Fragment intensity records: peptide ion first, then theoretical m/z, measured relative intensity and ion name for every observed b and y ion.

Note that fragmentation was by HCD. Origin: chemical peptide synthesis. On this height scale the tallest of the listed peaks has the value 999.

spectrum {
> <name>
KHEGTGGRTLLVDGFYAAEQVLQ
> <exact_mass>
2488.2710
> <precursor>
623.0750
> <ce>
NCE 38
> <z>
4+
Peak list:
moz = 147.076 i = 207 assignment = y_1
moz = 260.160 i = 49 assignment = y_2
moz = 266.161 i = 79 assignment = b_2
moz = 395.204 i = 64 assignment = b_3
moz = 455.581 i = 38 assignment = b_13^3+
moz = 519.278 i = 85 assignment = b_10^2+
moz = 575.820 i = 260 assignment = b_11^2+
moz = 625.354 i = 126 assignment = b_12^2+
moz = 682.868 i = 153 assignment = b_13^2+
moz = 711.378 i = 593 assignment = b_14^2+
moz = 784.913 i = 999 assignment = b_15^2+
moz = 866.444 i = 616 assignment = b_16^2+
moz = 901.963 i = 345 assignment = b_17^2+
moz = 937.481 i = 248 assignment = b_18^2+
moz = 1002.003 i = 93 assignment = b_19^2+
moz = 1066.032 i = 48 assignment = b_20^2+
}

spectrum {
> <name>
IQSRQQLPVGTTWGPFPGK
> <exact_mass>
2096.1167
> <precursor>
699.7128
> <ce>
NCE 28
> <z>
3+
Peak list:
moz = 147.113 i = 45 assignment = y_1
moz = 204.134 i = 23 assignment = y_2
moz = 242.150 i = 123 assignment = b_2
moz = 301.187 i = 565 assignment = y_3
moz = 307.174 i = 24 assignment = b_5^2+
moz = 371.204 i = 473 assignment = b_6^2+
moz = 427.746 i = 357 assignment = b_7^2+
moz = 445.232 i = 28 assignment = y_8^2+
moz = 476.272 i = 190 assignment = b_8^2+
moz = 525.806 i = 113 assignment = b_9^2+
moz = 545.308 i = 130 assignment = y_5
moz = 554.317 i = 23 assignment = b_10^2+
moz = 602.330 i = 393 assignment = y_6
moz = 604.841 i = 91 assignment = b_11^2+
moz = 613.342 i = 250 assignment = b_5
moz = 622.327 i = 519 assignment = y_12^2+
moz = 741.400 i = 433 assignment = b_6
moz = 788.409 i = 418 assignment = y_7
moz = 854.484 i = 999 assignment = b_7
moz = 889.457 i = 199 assignment = y_8
moz = 898.976 i = 364 assignment = b_16^2+
moz = 928.494 i = 318 assignment = y_17^2+
moz = 990.504 i = 100 assignment = y_9
moz = 992.524 i = 148 assignment = y_18^2+
moz = 1047.526 i = 647 assignment = y_10
moz = 1050.605 i = 35 assignment = b_9
moz = 1107.627 i = 43 assignment = b_10
moz = 1146.594 i = 190 assignment = y_11
moz = 1243.647 i = 618 assignment = y_12
}

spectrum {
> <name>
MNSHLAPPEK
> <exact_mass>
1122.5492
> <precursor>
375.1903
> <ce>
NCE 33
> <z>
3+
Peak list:
moz = 147.113 i = 323 assignment = y_1
moz = 235.594 i = 11 assignment = b_4^2+
moz = 235.634 i = 79 assignment = y_4^2+
moz = 276.155 i = 113 assignment = y_2
moz = 292.136 i = 11 assignment = b_5^2+
moz = 373.208 i = 504 assignment = y_3
moz = 376.181 i = 20 assignment = b_7^2+
moz = 396.224 i = 187 assignment = y_7^2+
moz = 439.740 i = 52 assignment = y_8^2+
moz = 470.182 i = 117 assignment = b_4
moz = 470.261 i = 999 assignment = y_4
moz = 496.762 i = 20 assignment = y_9^2+
moz = 541.298 i = 233 assignment = y_5
moz = 583.266 i = 17 assignment = b_5
moz = 654.382 i = 117 assignment = y_6
moz = 791.441 i = 17 assignment = y_7
}

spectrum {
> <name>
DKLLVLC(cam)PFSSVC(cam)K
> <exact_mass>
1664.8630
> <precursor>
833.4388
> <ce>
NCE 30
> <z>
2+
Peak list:
moz = 147.113 i = 154 assignment = y_1
moz = 244.129 i = 502 assignment = b_2
moz = 307.143 i = 418 assignment = y_2
moz = 357.213 i = 658 assignment = b_3
moz = 406.212 i = 72 assignment = y_3
moz = 470.297 i = 573 assignment = b_4
moz = 493.244 i = 155 assignment = y_4
moz = 569.366 i = 465 assignment = b_5
moz = 580.276 i = 189 assignment = y_5
moz = 682.450 i = 258 assignment = b_6
moz = 711.878 i = 16 assignment = y_12^2+
moz = 727.344 i = 36 assignment = y_6
moz = 760.386 i = 16 assignment = b_13^2+
moz = 775.925 i = 98 assignment = y_13^2+
moz = 824.397 i = 998 assignment = y_7
moz = 842.480 i = 165 assignment = b_7
moz = 984.428 i = 799 assignment = y_8
moz = 1086.602 i = 23 assignment = b_9
moz = 1097.512 i = 999 assignment = y_9
moz = 1173.634 i = 21 assignment = b_10
moz = 1196.580 i = 648 assignment = y_10
moz = 1260.666 i = 20 assignment = b_11
moz = 1309.664 i = 366 assignment = y_11
moz = 1359.734 i = 32 assignment = b_12
moz = 1422.748 i = 111 assignment = y_12
}

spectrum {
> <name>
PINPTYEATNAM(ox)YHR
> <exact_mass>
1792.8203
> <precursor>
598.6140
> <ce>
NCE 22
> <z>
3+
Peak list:
moz = 175.119 i = 60 assignment = y_1
moz = 211.144 i = 301 assignment = b_2
moz = 312.178 i = 28 assignment = y_2
moz = 325.187 i = 314 assignment = b_3
moz = 347.160 i = 19 assignment = y_5^2+
moz = 404.182 i = 31 assignment = y_6^2+
moz = 454.706 i = 33 assignment = y_7^2+
moz = 475.241 i = 41 assignment = y_3
moz = 490.224 i = 48 assignment = y_8^2+
moz = 523.287 i = 47 assignment = b_5
moz = 554.746 i = 20 assignment = y_9^2+
moz = 622.277 i = 83 assignment = y_4
moz = 636.277 i = 40 assignment = y_10^2+
moz = 686.351 i = 51 assignment = b_6
moz = 686.801 i = 43 assignment = y_11^2+
moz = 693.314 i = 51 assignment = y_5
moz = 735.328 i = 577 assignment = y_12^2+
moz = 792.349 i = 999 assignment = y_13^2+
moz = 807.357 i = 58 assignment = y_6
moz = 810.362 i = 35 assignment = b_14^2+
moz = 815.393 i = 28 assignment = b_7
moz = 848.891 i = 104 assignment = y_14^2+
moz = 886.430 i = 35 assignment = b_8
moz = 908.404 i = 26 assignment = y_7
moz = 979.441 i = 25 assignment = y_8
}

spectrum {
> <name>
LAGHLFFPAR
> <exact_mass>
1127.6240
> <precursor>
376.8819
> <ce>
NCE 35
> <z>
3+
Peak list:
moz = 172.108 i = 76 assignment = y_3^2+
moz = 175.119 i = 446 assignment = y_1
moz = 185.128 i = 32 assignment = b_2
moz = 246.156 i = 108 assignment = y_2
moz = 343.209 i = 662 assignment = y_3
moz = 379.209 i = 250 assignment = b_4
moz = 444.248 i = 145 assignment = y_7^2+
moz = 472.759 i = 42 assignment = y_8^2+
moz = 490.277 i = 419 assignment = y_4
moz = 492.293 i = 76 assignment = b_5
moz = 508.277 i = 81 assignment = y_9^2+
moz = 637.346 i = 999 assignment = y_5
moz = 639.361 i = 101 assignment = b_6
moz = 750.430 i = 748 assignment = y_6
}

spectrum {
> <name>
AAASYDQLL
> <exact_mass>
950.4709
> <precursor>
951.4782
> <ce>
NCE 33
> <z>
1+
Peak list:
moz = 132.102 i = 349 assignment = y_1
moz = 143.081 i = 916 assignment = b_2
moz = 214.119 i = 881 assignment = b_3
moz = 245.186 i = 225 assignment = y_2
moz = 301.151 i = 999 assignment = b_4
moz = 464.214 i = 452 assignment = b_5
moz = 579.241 i = 519 assignment = b_6
moz = 707.299 i = 711 assignment = b_7
moz = 820.384 i = 255 assignment = b_8
}

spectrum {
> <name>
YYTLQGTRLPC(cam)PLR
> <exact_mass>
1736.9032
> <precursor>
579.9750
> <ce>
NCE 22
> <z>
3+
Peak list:
moz = 175.119 i = 8 assignment = y_1
moz = 321.673 i = 9 assignment = y_5^2+
moz = 327.134 i = 160 assignment = b_2
moz = 385.256 i = 5 assignment = y_3
moz = 428.182 i = 74 assignment = b_3
moz = 456.266 i = 12 assignment = y_7^2+
moz = 492.251 i = 22 assignment = b_8^2+
moz = 506.790 i = 20 assignment = y_8^2+
moz = 535.300 i = 208 assignment = y_9^2+
moz = 541.266 i = 8 assignment = b_4
moz = 545.286 i = 6 assignment = y_4
moz = 548.793 i = 15 assignment = b_9^2+
moz = 599.330 i = 270 assignment = y_10^2+
moz = 642.339 i = 49 assignment = y_5
moz = 655.872 i = 191 assignment = y_11^2+
moz = 669.324 i = 18 assignment = b_5
moz = 706.396 i = 999 assignment = y_12^2+
moz = 755.423 i = 6 assignment = y_6
moz = 787.927 i = 135 assignment = y_13^2+
moz = 983.495 i = 5 assignment = b_8
moz = 1096.579 i = 4 assignment = b_9
}

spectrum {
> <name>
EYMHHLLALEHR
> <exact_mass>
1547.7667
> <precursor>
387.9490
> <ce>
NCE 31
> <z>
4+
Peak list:
moz = 156.593 i = 200 assignment = y_2^2+
moz = 175.119 i = 575 assignment = y_1
moz = 277.656 i = 154 assignment = y_4^2+
moz = 312.178 i = 999 assignment = y_2
moz = 313.174 i = 326 assignment = y_5^2+
moz = 330.194 i = 155 assignment = y_8^3+
moz = 369.716 i = 158 assignment = y_6^2+
moz = 370.192 i = 303 assignment = b_9^3+
moz = 375.881 i = 235 assignment = y_9^3+
moz = 419.561 i = 167 assignment = y_10^3+
moz = 441.220 i = 685 assignment = y_3
moz = 494.788 i = 211 assignment = y_8^2+
moz = 554.305 i = 508 assignment = y_4
moz = 563.317 i = 101 assignment = y_9^2+
moz = 625.342 i = 707 assignment = y_5
moz = 738.426 i = 222 assignment = y_6
moz = 851.510 i = 113 assignment = y_7
}